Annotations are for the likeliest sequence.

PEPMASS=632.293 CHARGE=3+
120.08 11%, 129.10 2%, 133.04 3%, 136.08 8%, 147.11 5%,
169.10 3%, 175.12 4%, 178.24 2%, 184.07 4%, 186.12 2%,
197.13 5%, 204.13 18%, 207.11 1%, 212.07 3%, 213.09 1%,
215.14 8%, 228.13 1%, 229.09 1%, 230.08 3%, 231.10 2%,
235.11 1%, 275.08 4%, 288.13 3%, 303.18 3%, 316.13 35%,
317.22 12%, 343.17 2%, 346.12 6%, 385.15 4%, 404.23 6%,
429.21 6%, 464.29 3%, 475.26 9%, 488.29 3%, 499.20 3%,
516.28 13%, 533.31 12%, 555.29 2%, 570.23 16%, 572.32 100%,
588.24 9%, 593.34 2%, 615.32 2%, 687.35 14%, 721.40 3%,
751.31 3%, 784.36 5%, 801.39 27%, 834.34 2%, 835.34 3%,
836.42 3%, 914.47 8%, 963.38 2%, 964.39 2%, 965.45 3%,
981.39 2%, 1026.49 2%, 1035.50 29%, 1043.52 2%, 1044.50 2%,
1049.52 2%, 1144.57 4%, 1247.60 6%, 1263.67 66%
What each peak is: 572.32 (y5), 801.39 (y7), 570.23 (b5-H2O), 687.35 (y6), 475.26 (y4), 588.24 (b5), 215.14 (a2), 914.47 (y8), 136.08 (imm. Y), 346.12 (int(C[Carbamidomethyl]NA)), 404.23 (y3), 784.36 (y7-NH3), 275.08 (int(C[Carbamidomethyl]N)), 385.15 (b3-H2O), 175.12 (y1), 1144.57 (y10), 133.04 (imm. C(cam)), 751.31 (b6), 303.18 (y2), 499.20 (b4-H2O), 230.08 (int(ND)), 169.10 (int(PA)), 835.34 (b7-NH3), 964.39 (b8-NH3), 231.10 (int(TE)), 963.38 (b8-H2O), 834.34 (b7-H2O), 555.29 (y5-NH3), 1043.52 (y9), 981.39 (b8), 1026.49 (y9-NH3), 213.09 (int(DP)), 235.11 (int(AY)), 228.13 (int(LN)), 207.11 (int(AY-CO))
Rank 1: EIC[Carbamidomethyl]NAYTELNDPATQR
How sure: near certain, 99%
Modifications: carbamidomethylation on C3 | Explained intensity: 51% | Backbone bonds with an ion: 11 of 15 | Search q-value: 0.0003 | Neutral mass: 1893.857 Da | Order taken from the database: E1-A5

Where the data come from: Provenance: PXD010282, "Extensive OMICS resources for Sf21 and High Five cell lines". Species in the dataset: Spodoptera frugiperda and Trichoplusia ni. Recorded for this sample: strain: High Five; material: cells; extract: tryptic peptides, high pH reversed-phase prefractionated; method: MaxQuant Andromeda peak list, HCD FTMS. Digestion enzyme: trypsin. These are deconvoluted peaks, so an ion of higher charge, the precursor included, can appear at its 1+ m/z.